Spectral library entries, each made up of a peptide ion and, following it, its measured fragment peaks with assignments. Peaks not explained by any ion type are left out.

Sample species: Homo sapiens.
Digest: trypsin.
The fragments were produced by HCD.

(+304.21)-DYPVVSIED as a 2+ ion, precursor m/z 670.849
136.076	5 immonium Y
169.097	5 internal VS-H2O
169.133	3 internal PV-CO
173.128	17 internal SI-CO
187.108	3 internal VS
197.128	3 internal PV
201.123	7 internal SI
215.139	5 internal IE-CO
243.134	6 internal IE
245.077	33 y2-H2O
263.087	5 y2
305.215	3 tag ion
330.166	1 internal SIE
420.243	28 b1
555.311	7 a2
583.306	100 b2
680.359	11 b3
751.432	15 a4
761.417	1 b4-H2O
779.427	55 b4
850.501	3 a5
878.496	9 b5
937.536	1 a6
947.517	25 b6-H2O
965.527	7 b6
Est. probability: 99%

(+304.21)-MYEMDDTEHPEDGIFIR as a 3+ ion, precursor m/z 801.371
110.071	100 immonium H
112.087	3 immonium R-NH3
120.081	9 immonium F
136.076	11 immonium Y
158.092	3 y1-NH3
175.119	25 y1
199.108	7 internal PE-CO
227.102	8 internal PE
233.165	2 internal IF-CO
235.119	4 internal HP
239.114	2 internal EH-CO
247.075	2 internal MD
249.098	2 internal EH-H2O
261.159	2 internal IF
267.109	3 internal EH
271.176	3 y2-NH3
288.203	3 y2
293.112	3 internal YE
305.215	15 tag ion
342.130	4 internal PED
362.101	2 internal MDD
399.152	4 internal PEDG
408.262	2 a1
418.244	2 y3-NH3
435.269	3 y3
436.255	11 b1
512.235	2 internal PEDGI
533.275	3 y9-H2O^2+
542.282	2 y9^2+
542.781	2 y9^2+ iso1
571.324	2 a2
599.320	9 b2
605.376	38 y5
659.305	2 internal PEDGIF
700.365	2 a3
720.404	10 y6
728.361	21 b3
849.446	8 y7
859.400	6 b4
946.497	61 y8
974.424	7 b5
984.420	2 b14^2+
1083.557	9 y9
1089.454	11 b6
1172.491	2 b7-H2O
1173.496	2 b7-H2O iso1
1190.503	3 b7
1191.504	3 b7 iso1
1212.603	2 y10
1301.527	3 b8-H2O
1313.642	3 y11
1314.654	3 y11 iso1
1319.544	7 b8
1320.545	8 b8 iso1
1543.706	2 y13
1544.707	2 y13 iso1
Est. probability: 99%